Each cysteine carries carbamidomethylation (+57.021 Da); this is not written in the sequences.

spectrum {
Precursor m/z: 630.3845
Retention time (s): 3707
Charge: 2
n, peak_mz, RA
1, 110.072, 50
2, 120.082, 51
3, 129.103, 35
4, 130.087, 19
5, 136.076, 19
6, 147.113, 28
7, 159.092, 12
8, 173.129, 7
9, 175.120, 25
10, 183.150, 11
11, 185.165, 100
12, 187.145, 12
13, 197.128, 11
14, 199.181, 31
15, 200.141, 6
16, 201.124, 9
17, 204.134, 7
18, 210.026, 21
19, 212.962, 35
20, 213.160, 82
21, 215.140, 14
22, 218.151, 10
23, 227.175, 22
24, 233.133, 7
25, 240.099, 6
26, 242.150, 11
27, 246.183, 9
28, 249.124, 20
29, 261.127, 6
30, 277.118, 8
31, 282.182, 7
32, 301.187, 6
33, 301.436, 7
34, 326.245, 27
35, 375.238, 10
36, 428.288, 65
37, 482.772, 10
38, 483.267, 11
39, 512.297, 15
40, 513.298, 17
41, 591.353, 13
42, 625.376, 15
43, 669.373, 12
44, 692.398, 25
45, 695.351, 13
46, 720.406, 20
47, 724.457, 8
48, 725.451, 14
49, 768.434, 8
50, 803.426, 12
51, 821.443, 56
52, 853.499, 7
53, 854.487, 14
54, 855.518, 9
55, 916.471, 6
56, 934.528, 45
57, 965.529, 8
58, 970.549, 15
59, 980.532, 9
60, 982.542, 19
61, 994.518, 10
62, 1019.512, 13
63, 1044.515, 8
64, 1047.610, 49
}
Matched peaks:
129.103	y_1-H2O
130.087	y_1-NH3
136.076	Y immonium
147.113	y_1
185.165	a_2
199.181	internal IL-CO
200.141	y_2-H2O
201.124	y_2-NH3
213.160	b_2
218.151	y_2
227.175	internal IL
282.182	internal PIA
326.245	b_3
428.288	y_4
591.353	y_5
692.398	y_6
803.426	y_7-H2O
821.443	y_7
934.528	y_8
1047.610	y_9
Putative peptide: VILLETYPIAK (prob. 99%)
Formula: C61H102N12O16 | Mass error: +0.6 ppm | Backbone bonds with an ion: 8 of 10 | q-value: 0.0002 | Protein: N-acylneuraminate cytidylyltransferase A (cmasa, Q0E671) | Protein's organism: Danio rerio

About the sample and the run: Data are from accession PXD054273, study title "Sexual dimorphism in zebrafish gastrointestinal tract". The specimen is from Danio rerio. Sample details: material: gastrointestinal tract. The proteins underwent trypsin digestion. How were the spectra acquired? On Q Exactive HF, using HCD.